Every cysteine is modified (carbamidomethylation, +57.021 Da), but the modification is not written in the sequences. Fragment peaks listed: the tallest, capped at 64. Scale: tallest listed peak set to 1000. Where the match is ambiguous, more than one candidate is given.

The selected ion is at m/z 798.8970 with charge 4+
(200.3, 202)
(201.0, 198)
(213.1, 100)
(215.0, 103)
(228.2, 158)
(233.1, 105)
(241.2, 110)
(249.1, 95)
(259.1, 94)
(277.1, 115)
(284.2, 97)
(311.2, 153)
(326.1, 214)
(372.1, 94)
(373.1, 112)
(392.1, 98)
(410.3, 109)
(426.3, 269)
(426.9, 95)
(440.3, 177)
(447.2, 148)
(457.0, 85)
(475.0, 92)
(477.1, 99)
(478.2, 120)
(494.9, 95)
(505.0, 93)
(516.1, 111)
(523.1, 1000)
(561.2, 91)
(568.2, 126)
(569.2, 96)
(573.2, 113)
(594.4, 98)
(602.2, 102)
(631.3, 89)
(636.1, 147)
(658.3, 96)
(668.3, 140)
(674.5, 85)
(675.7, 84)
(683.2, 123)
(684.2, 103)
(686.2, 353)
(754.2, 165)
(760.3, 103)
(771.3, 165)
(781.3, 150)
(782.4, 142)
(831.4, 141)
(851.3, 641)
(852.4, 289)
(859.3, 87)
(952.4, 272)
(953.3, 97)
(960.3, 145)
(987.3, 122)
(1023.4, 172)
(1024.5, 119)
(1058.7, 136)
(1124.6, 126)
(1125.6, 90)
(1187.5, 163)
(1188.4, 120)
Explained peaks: 228.2: b_2 | 426.3: y_7^2 | 561.2: b_5 | 568.2: y_4 | 594.4: b_11^2 | 674.5: b_6 | 675.7: b_12^2 | 683.2: y_5 | 754.2: y_6 | 851.3: y_7 | 852.4: y_7 13C | 952.4: y_8 | 953.3: y_8 13C | 1023.4: y_9 | 1024.5: y_9 13C | 1124.6: y_10 | 1125.6: y_10 13C | 1187.5: b_11 | 1188.4: b_11 13C
Suggested sequence: NIPVHILAEAEYSIEEEMTATPADFFVR (99%)
Modifications: none
Calculated monoisotopic mass: 3191.5485 Da
Intensity explained: 33%
Cleavages seen: 12 of 27
Protein's organism: Bacillus subtilis
Measured neutral mass: 3191.559 Da
Residues the ladder does not order: N1-I2, P3-H5, L7-E11, S13-M18, F25-R28

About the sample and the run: Species: Bacillus subtilis subsp. subtilis NCIB 3610 = ATCC 6051 = DSM 10. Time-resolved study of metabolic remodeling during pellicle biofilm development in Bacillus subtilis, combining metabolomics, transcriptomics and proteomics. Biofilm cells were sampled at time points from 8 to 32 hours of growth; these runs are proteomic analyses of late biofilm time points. Recorded for this sample: strain: NCIB 3610; material: pellicle biofilm cells; time: 28 h. Proteolysis: trypsin. The experiment used HCD for fragmentation. Low-resolution MS/MS; allow 0.5 m/z on fragment masses.